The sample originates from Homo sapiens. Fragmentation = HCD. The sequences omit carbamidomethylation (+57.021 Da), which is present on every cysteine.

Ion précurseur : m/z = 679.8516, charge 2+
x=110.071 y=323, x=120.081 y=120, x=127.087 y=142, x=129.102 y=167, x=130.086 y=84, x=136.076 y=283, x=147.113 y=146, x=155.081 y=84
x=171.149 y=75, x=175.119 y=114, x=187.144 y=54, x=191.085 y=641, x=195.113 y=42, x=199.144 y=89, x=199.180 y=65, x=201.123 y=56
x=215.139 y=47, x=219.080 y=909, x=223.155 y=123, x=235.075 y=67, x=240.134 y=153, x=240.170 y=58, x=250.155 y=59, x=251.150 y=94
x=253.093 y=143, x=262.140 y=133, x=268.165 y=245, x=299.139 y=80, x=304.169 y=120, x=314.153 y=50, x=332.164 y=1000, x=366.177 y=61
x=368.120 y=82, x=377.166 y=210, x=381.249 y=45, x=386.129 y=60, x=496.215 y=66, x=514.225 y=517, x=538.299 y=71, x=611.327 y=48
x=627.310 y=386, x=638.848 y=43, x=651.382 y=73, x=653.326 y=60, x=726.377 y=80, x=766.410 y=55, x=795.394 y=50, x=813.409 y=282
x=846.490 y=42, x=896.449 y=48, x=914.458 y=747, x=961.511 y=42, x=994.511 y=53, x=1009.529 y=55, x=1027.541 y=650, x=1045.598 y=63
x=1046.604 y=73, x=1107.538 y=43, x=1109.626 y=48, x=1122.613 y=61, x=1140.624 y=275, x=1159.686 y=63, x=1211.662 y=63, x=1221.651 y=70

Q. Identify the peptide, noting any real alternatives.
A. M[+15.9949]ALLTSVLHDDK [99%]

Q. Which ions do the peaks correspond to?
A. {"immonium H": 110.071, "y1-H2O": 129.102, "y1-NH3": 130.086, "y1": 147.113, "b2-CH4SO": 155.081, "LT-CO internal": 187.144, "a2": 191.085, "LT internal": 215.139, "b2": 219.080, "LH-CO internal": 223.155, "LH internal": 251.150, "HD internal": 253.093, "y2": 262.140, "b3-CH4SO": 268.165, "a3": 304.169, "b3-H2O": 314.153, "b3": 332.164, "LHD internal": 366.177, "HDD internal": 368.120, "y3": 377.166, "b4-CH4SO": 381.249, "y4-H2O": 496.215, "y4": 514.225, "y5": 627.310, "y6": 726.377, "y7-H2O": 795.394, "y7": 813.409, "y8-H2O": 896.449, "y8": 914.458, "y9-H2O": 1009.529, "y9": 1027.541, "y10-H2O": 1122.613, "y10": 1140.624, "y11": 1211.662}

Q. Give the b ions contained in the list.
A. b2 and b3.

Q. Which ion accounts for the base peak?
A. Peak at m/z 332.164, assigned b3: the first 3 residues (MAL), charge 1+.

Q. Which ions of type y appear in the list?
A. y1, y2, y3, y4, y5, y6, y7, y8, y9, y10 and y11.